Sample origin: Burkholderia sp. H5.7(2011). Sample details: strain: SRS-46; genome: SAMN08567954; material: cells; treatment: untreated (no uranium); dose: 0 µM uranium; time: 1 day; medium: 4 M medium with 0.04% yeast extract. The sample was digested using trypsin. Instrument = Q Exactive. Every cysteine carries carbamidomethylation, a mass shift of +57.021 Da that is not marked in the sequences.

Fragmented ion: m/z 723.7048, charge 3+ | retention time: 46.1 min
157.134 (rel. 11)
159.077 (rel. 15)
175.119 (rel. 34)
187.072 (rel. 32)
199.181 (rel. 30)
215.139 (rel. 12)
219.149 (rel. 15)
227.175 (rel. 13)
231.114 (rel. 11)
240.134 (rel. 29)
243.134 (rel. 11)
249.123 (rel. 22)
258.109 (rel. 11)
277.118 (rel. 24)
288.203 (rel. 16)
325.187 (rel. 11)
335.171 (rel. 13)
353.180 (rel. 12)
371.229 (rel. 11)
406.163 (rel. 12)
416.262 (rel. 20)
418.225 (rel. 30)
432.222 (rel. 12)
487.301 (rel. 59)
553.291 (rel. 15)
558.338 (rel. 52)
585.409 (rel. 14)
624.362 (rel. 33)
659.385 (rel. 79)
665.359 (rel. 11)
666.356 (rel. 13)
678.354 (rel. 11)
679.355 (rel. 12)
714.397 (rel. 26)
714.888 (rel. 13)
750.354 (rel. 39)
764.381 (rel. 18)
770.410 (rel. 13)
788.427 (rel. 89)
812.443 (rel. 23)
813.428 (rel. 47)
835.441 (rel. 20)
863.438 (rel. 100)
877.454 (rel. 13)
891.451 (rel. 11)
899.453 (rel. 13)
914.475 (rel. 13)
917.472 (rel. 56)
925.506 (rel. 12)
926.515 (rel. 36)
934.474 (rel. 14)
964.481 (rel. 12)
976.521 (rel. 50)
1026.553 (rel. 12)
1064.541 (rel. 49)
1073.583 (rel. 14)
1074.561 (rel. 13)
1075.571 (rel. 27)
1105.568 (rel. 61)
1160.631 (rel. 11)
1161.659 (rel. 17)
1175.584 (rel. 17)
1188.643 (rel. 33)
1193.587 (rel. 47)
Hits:
1) VGVGHGDQLIEFEETAAQLR | 0.99
Elemental formula: C94H149N27O32
Mass error: +2.9 ppm
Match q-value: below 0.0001
Fragment annotation: 175.119: y1; 199.181: internal LI-CO; 215.139: internal IE-CO; 227.175: internal LI; 243.134: internal IE; 249.123: internal EF-CO; 277.118: internal EF; 288.203: y2; 406.163: internal EFE; 416.262: y3; 432.222: b9++; 487.301: y4; 553.291: b11++; 558.338: y5; 659.385: y6; 750.354: b8; 770.410: y7-H2O; 788.427: y7; 835.441: a9; 863.438: b9; 899.453: y8-H2O; 917.472: y8; 976.521: b10; 1064.541: y9; 1105.568: b11; 1175.584: y10-H2O; 1193.587: y10